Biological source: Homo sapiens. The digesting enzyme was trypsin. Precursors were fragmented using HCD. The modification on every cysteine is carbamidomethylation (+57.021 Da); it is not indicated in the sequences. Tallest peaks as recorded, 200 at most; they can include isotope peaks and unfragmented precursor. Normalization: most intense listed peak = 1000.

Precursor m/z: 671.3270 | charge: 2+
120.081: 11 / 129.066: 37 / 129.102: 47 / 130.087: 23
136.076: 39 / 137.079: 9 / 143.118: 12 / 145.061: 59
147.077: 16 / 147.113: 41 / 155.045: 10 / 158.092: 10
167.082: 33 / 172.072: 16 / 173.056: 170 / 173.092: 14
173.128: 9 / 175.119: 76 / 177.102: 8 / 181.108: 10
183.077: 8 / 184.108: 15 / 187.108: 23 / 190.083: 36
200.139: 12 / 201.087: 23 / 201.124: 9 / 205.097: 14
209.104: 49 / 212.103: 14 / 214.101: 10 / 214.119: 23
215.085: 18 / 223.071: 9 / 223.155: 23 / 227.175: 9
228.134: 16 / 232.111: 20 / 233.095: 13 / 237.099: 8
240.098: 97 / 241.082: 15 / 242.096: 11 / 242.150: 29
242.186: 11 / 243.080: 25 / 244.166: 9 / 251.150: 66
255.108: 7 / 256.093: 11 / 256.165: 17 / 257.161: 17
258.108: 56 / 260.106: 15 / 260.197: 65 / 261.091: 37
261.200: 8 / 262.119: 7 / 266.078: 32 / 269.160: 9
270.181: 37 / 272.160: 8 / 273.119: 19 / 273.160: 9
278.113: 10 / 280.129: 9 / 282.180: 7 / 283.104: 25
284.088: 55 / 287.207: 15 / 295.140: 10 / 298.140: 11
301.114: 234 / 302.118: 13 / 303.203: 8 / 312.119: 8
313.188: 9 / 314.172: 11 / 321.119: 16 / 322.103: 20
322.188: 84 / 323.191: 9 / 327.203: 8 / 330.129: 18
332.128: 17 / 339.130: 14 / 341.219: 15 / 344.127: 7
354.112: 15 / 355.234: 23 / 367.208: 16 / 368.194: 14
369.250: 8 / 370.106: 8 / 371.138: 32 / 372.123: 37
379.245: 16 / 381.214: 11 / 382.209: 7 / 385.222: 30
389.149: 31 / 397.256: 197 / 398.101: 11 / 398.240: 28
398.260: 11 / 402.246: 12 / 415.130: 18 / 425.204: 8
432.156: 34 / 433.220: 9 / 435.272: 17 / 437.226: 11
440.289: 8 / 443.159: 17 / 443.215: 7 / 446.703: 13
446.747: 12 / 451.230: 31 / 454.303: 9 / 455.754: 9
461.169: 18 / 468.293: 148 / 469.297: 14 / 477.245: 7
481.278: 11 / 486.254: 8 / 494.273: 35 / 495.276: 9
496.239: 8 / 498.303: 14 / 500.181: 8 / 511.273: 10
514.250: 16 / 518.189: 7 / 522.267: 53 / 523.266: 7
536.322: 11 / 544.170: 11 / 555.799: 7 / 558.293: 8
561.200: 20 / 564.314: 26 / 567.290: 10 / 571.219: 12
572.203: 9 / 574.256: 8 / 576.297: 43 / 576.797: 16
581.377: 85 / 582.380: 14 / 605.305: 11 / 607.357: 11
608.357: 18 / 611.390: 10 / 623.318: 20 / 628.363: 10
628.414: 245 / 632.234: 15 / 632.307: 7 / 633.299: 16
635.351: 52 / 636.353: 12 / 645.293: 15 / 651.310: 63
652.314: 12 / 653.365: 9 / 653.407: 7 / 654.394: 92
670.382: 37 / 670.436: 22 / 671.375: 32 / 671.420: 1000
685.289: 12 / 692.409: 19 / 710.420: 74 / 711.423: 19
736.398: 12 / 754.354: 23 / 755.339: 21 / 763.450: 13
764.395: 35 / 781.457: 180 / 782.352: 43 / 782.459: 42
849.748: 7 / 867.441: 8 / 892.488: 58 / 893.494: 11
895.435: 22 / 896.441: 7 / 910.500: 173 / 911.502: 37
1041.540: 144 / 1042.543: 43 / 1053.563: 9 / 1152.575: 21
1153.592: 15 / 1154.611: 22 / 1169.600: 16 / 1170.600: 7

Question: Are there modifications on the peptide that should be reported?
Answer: Yes, namely carbamylation on the N-terminus.

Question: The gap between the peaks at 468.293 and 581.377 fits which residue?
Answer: With a residue mass of 113.084, leucine or isoleucine (L/I) matches the gap of 113.084.

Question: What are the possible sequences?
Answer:
#1 (carb)-EQMEAEIAHLK (high)

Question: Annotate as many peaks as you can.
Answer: 129.102 is y1-H2O, 130.087 is y1-NH3, 145.061 is a1, 147.113 is y1, 173.056 is b1, 173.092 is int(EA-CO), 181.108 is int(AH-CO), 183.077 is int(EA-H2O), 201.087 is int(EA), 209.104 is int(AH), 223.155 is int(HL-CO), 232.111 is int(QM-CO), 233.095 is int(ME-CO), 242.186 is y2-H2O, 243.080 is int(ME-H2O), 251.150 is int(HL), 260.106 is int(QM), 260.197 is y2, 261.091 is int(ME), 261.200 is y2 M+1, 273.119 is a2, 283.104 is b2-H2O, 284.088 is b2-NH3, 301.114 is b2, 302.118 is b2 M+1, 312.119 is int(EAE-H2O), 314.172 is int(AEI), 322.188 is int(IAH), 323.191 is int(IAH) M+1, 330.129 is int(EAE), 332.128 is int(MEA), 371.138 is int(QME-H2O), 379.245 is y3-H2O, 389.149 is int(QME), 397.256 is y3, 398.260 is y3 M+1, 415.130 is b3-NH3, 432.156 is b3, 435.272 is int(IAHL), 443.215 is int(EAEI), 446.747 is y8-H2O++, 451.230 is int(EIAH), 455.754 is y8++, 461.169 is int(MEAE), 468.293 is y4, 469.297 is y4 M+1, 544.170 is b4-NH3, 561.200 is b4, 576.297 is y10-H2O++, 576.797 is y10-H2O++ M+1, 581.377 is y5, 582.380 is y5 M+1, 632.234 is b5, 692.409 is y6-H2O, 710.420 is y6, 711.423 is y6 M+1, 763.450 is y7-H2O, 781.457 is y7, 782.459 is y7 M+1, 892.488 is y8-H2O, 893.494 is y8-H2O M+1, 910.500 is y8, 911.502 is y8 M+1, 1041.540 is y9, 1042.543 is y9 M+1, 1152.575 is y10-NH3, 1169.600 is y10, 1170.600 is y10 M+1

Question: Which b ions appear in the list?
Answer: b1, b2, b3, b4 and b5.

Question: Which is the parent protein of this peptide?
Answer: Kinectin (KTN1, Q86UP2), residues 413 to 423.

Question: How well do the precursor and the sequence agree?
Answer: A theoretical m/z of 671.3270 puts the error at 0.0 ppm.